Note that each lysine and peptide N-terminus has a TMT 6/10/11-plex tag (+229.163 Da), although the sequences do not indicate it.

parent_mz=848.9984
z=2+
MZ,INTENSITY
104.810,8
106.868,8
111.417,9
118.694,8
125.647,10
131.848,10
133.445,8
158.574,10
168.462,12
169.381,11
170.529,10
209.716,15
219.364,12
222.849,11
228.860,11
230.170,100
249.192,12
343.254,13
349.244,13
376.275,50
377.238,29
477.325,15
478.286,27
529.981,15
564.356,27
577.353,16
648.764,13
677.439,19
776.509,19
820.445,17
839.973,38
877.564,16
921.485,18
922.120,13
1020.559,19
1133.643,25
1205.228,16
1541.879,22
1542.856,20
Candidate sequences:
  FTVNETVLSTK (firm)
Modifications: only the fixed ones | Chemical formula: C71[13C]8H131N15[15N]2O23 | Calculated monoisotopic mass: 1695.9813 Da | Matched intensity: 57% | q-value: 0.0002 | Protein's organism: Canis lupus | Observed mass: 1695.982 Da
Peak labels: cleaved tag (230.170), a1 (349.244), y1 (376.275), b1 (377.238), y2 (477.325), b2 (478.286), y3 (564.356), b3 (577.353), y4 (677.439), y5 (776.509), b5 (820.445), y6 (877.564), b6 (921.485), b7 (1020.559), b8 (1133.643)

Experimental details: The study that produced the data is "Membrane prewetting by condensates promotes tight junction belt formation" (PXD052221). Organism of origin: Canis lupus familiaris. Sample conditions: strain: MDCK-II. Proteolysis was carried out with trypsin. The mass spectrometer was Orbitrap Fusion Lumos.